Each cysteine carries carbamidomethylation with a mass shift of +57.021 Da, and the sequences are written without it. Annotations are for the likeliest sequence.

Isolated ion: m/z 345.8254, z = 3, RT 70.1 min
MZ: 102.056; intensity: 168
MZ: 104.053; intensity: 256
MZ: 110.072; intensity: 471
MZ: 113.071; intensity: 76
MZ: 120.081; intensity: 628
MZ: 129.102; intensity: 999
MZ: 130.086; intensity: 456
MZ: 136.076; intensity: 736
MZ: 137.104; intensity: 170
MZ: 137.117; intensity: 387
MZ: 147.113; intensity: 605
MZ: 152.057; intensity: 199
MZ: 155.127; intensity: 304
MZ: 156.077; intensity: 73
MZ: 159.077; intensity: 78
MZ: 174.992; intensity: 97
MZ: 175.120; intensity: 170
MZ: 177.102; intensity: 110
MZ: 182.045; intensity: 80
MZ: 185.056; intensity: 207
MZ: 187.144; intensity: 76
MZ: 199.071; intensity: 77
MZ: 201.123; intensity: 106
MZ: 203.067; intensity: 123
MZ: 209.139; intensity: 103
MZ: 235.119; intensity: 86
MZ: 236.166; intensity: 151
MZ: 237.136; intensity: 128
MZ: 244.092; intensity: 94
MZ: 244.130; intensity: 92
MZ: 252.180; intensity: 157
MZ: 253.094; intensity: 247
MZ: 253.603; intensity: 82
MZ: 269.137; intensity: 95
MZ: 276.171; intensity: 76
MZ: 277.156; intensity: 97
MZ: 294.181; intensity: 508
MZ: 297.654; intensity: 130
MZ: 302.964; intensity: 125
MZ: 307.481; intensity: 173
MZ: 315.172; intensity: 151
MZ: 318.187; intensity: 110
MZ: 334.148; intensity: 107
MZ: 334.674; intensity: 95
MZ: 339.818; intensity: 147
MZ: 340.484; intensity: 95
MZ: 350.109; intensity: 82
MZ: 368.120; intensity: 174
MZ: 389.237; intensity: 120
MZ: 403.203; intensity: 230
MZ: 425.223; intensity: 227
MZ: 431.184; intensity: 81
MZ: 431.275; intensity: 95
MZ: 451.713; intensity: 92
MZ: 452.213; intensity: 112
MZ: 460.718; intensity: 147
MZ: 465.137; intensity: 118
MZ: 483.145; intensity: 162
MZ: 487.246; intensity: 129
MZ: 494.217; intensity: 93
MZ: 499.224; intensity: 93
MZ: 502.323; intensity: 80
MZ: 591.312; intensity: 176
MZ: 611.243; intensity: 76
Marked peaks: 147.113 = y1+ +K; 294.181 = y2+ +F; 425.223 = y3+ +M; 277.156 = y4++ +K; 334.674 = y5++ +D; 403.203 = y6++ +H; 269.137 = y6+++; 460.718 = y7++ +D; 307.481 = y7+++; 368.120 = b3+ +DDH; 483.145 = b4+ +D; 611.243 = b5+ +K; 129.102 = y1-H2O+; 130.086 = y1-NH3+; 276.171 = y2-H2O+; 451.713 = y7-H2O++; 452.213 = y7-NH3++; 350.109 = b3-H2O+; 465.137 = b4-H2O+; 203.067 = a2+; 339.818 = prec-H2O+++; 244.130 = int(DK); 253.094 = int(DH); 104.053 = immonium M; 110.072 = immonium H; 120.081 = immonium F
Likeliest peptide: DDHDKMFK (confidence 99%)
Modifications: none
Formula: C44H66N12O15S
Theoretical neutral mass: 1034.4491 Da
Backbone bonds with an ion: 7 of 7
Protein: Proteasome subunit beta type-2 (PSMB2, P49721)
Location: 30-37
Organism: Homo sapiens
Residues whose order the peaks leave open: none

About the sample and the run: The sample was obtained from Homo sapiens. Peptides were produced with trypsin as the protease. The fragments were produced by HCD.